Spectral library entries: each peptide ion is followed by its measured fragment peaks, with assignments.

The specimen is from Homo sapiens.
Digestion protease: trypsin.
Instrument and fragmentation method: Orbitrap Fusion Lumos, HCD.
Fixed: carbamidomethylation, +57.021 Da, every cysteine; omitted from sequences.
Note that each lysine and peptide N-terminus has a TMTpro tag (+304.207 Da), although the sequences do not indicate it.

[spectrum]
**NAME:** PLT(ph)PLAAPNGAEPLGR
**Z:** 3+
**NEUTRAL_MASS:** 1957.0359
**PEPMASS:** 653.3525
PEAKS
120.081 | 12.0
136.075 | 8.5
167.081 | 12.2
175.119 | 2.9 <y1>
178.400 | 2.9
183.149 | 15.1 <internal PL-CO>
195.076 | 4.2
211.144 | 3.2 <internal PL>
212.102 | 6.9 <internal PN>
230.170 | 2.5
232.140 | 2.8 <y2>
265.058 | 8.8
269.124 | 3.8 <internal PNG>
282.181 | 3.1 <internal PLA>
295.139 | 5.8
299.697 | 10.4
305.214 | 5.7 <cleaved tag>
318.206 | 5.8
323.135 | 2.4
334.226 | 22.8
340.161 | 2.5 <internal APNG>
347.723 | 2.5
348.224 | 37.2
352.716 | 8.4
357.709 | 9.8
362.236 | 3.1
366.714 | 12.0
390.267 | 3.7
390.768 | 53.9
397.212 | 2.7
401.243 | 7.7
404.766 | 18.5
425.250 | 4.3 <y4-NH3>
439.757 | 8.4
440.284 | 18.9
442.276 | 32.2 <y4>
446.734 | 3.9 <y9-H2O++>
447.227 | 5.5 <y9-NH3++>
450.231 | 12.7
450.317 | 2.1
451.320 | 16.9
452.177 | 2.6
453.754 | 4.4
455.740 | 23.8 <y9++>
456.234 | 5.0
469.203 | 2.6 <internal PNGAE>
475.320 | 5.1
475.803 | 2.7
487.356 | 3.4 <a2>
491.259 | 3.2 <y10++>
515.351 | 12.5 <b2>
537.348 | 2.2
538.352 | 13.2
571.319 | 10.1 <y5>
597.385 | 6.4
598.388 | 85.9 <b3-H3PO4>
620.691 | 2.3 <p-H3PO4+++>
634.403 | 2.5
635.350 | 2.2
635.404 | 15.7
642.356 | 6.4 <y6>
695.440 | 5.2 <b4-H3PO4>
696.364 | 6.8 <b3>
699.377 | 26.5 <y7>
704.425 | 2.7
714.359 | 2.8
718.420 | 3.1
731.417 | 5.2
732.420 | 39.2
749.373 | 6.0
750.376 | 34.4
778.382 | 3.1
793.417 | 2.5 <b4>
796.393 | 4.6 <y8-NH3>
801.477 | 7.3
808.524 | 6.0 <b5-H3PO4>
813.419 | 26.8 <y8>
814.409 | 5.4
824.388 | 2.2
831.503 | 3.2
878.505 | 2.6 <a5>
879.560 | 11.9 <b6-H3PO4>
885.444 | 7.4
892.461 | 2.3 <y9-H2O>
893.445 | 8.2 <y9-NH3>
906.499 | 6.0 <b5>
910.471 | 100.0 <y9>
912.438 | 5.0
913.439 | 29.5
950.597 | 13.1 <b7-H3PO4>
964.483 | 2.1 <y10-NH3>
977.537 | 7.8 <b6>
981.508 | 24.2 <y10>
1031.509 | 2.4
1032.512 | 13.8
1048.573 | 6.5 <b7>
1052.545 | 24.8 <y11>
1059.504 | 2.8
1060.506 | 20.7
1165.628 | 2.2 <y12>
Conf.: near certain, 99%

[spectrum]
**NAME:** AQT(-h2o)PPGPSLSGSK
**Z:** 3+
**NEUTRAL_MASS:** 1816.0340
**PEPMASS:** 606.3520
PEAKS
153.102 | 8.3
155.162 | 3.7
157.097 | 6.1
167.081 | 15.7
173.128 | 6.8
178.398 | 8.2
181.097 | 10.6
185.092 | 8.2
195.076 | 8.5
201.123 | 8.5
230.170 | 10.9
252.134 | 7.0 <internal PPG>
264.134 | 4.4
265.058 | 11.4
271.666 | 14.8
280.165 | 4.5
280.179 | 6.7
285.663 | 6.7
294.144 | 3.9
294.177 | 9.7
302.170 | 3.8
305.214 | 11.9 <cleaved tag>
320.192 | 60.2
321.155 | 11.1
324.224 | 7.7
328.706 | 100.0
334.190 | 10.6
342.703 | 18.8
348.257 | 4.4 <a1>
358.734 | 16.5
369.262 | 6.8
372.732 | 21.8
376.251 | 30.0 <b1>
382.717 | 3.8
388.287 | 6.7
393.278 | 3.5
402.267 | 3.9
404.283 | 4.6
407.261 | 22.6
411.228 | 12.8
418.208 | 7.6
419.740 | 26.0
429.735 | 4.1
451.320 | 53.3 <y1>
456.249 | 35.5
457.785 | 4.1
490.291 | 6.8 <y7++>
494.265 | 6.0
502.777 | 24.4
504.310 | 50.1 <b2>
506.773 | 9.5
508.341 | 7.4
511.783 | 5.6
538.352 | 20.0 <y2>
544.341 | 6.7
550.388 | 5.2
557.352 | 29.4
566.358 | 10.3
567.327 | 4.3 <y9++>
570.321 | 15.8 <b3-NH3>
573.684 | 23.1
579.688 | 7.2
580.023 | 10.4
587.347 | 35.9 <b3>
595.373 | 59.8 <y3>
615.342 | 4.8
615.853 | 5.8 <y10++>
616.355 | 6.2 <y10++ M+1>
633.353 | 10.2
637.330 | 4.3
647.441 | 23.4
664.394 | 5.0 <y4-H2O>
682.405 | 86.5 <y4>
684.401 | 12.5 <b4>
716.463 | 5.2
744.457 | 32.5
779.456 | 4.5
779.956 | 8.2
781.459 | 3.9 <b5>
782.462 | 5.1
795.489 | 19.6 <y5>
809.503 | 3.9
810.479 | 4.2 <a6>
813.515 | 6.2
821.447 | 14.2 <b6-NH3>
838.473 | 31.2 <b6>
843.488 | 3.6
858.463 | 7.2
882.521 | 14.9 <y6>
957.573 | 3.5
979.573 | 16.0 <y7>
982.529 | 7.5
1036.594 | 17.1 <y8>
1051.642 | 6.0
1052.640 | 6.4
1055.652 | 3.9
1056.653 | 4.8
1057.658 | 5.3
1115.638 | 4.8 <y9-H2O>
1133.647 | 27.0 <y9>
Conf.: very likely, 90%

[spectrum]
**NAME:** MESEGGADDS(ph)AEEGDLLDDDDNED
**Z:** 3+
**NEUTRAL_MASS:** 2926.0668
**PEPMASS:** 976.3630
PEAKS
178.399 | 6.4
185.055 | 4.4
186.076 | 3.1
203.066 | 3.6
228.097 | 4.7
229.118 | 2.8
231.061 | 8.6
241.081 | 2.6
244.092 | 5.2 <internal EGG>
245.076 | 12.9 <y2-H2O>
256.092 | 4.0
259.092 | 2.5
270.108 | 2.9
284.087 | 3.0
286.139 | 3.6 <internal GDL>
300.082 | 7.2
301.114 | 3.1 <internal GGAD>
302.098 | 5.1 <internal ADD>
305.214 | 2.6 <cleaved tag>
328.077 | 3.3
341.109 | 2.6
342.093 | 3.4
343.124 | 3.6
346.087 | 7.2 <internal DDD>
359.119 | 4.1 <y3-H2O>
371.119 | 4.7
382.184 | 2.7
385.135 | 5.4
397.171 | 3.0
413.130 | 5.6
419.700 | 4.5
436.255 | 11.2 <b1>
439.206 | 3.6
448.211 | 6.7
457.120 | 3.3
459.171 | 2.5 <internal LDDD>
461.114 | 4.9 <internal DDDD>
474.146 | 2.9 <y4-H2O>
483.729 | 2.6
500.161 | 3.7
561.313 | 13.1
565.297 | 15.1 <b2>
571.199 | 3.7
572.146 | 2.8
574.198 | 2.6
575.157 | 2.6
589.173 | 4.6 <y5-H2O>
624.261 | 3.2
634.319 | 3.5 <b3-H2O>
645.782 | 10.3
652.329 | 11.9 <b3>
654.788 | 21.4
659.780 | 4.5
668.785 | 8.9
669.163 | 2.6
686.226 | 2.6
687.173 | 4.9
704.199 | 6.4 <y6-H2O>
724.301 | 5.0
733.306 | 13.3
753.376 | 3.4 <a4>
763.361 | 4.2 <b4-H2O>
781.371 | 32.6 <b4>
788.821 | 3.4
797.827 | 4.3
801.254 | 2.6
811.417 | 2.9
811.750 | 18.5
817.282 | 3.0
820.211 | 2.8 <y7-NH3>
829.401 | 3.3
838.392 | 15.5 <b5>
874.846 | 6.6
877.402 | 2.8 <b6-H2O>
879.109 | 12.2
879.443 | 100.0
883.851 | 4.0
895.413 | 25.2 <b6>
936.466 | 3.0
936.969 | 6.3
938.455 | 4.2 <a7>
943.780 | 2.5
948.439 | 4.0 <b7-H2O>
959.457 | 3.2
966.450 | 38.0 <b7>
1038.007 | 3.4
1038.508 | 6.9
1063.466 | 4.3 <b8-H2O>
1081.477 | 29.0 <b8>
1196.503 | 9.3 <b9>
1208.607 | 4.6
1216.620 | 3.1
1217.121 | 12.5
1237.593 | 3.1
1238.093 | 6.3
1238.593 | 10.4
1265.525 | 9.4 <b10-H3PO4>
1336.562 | 11.7 <b11-H3PO4>
1465.605 | 6.1 <b12-H3PO4>
1563.582 | 2.6 <b12>
Conf.: near certain, 99%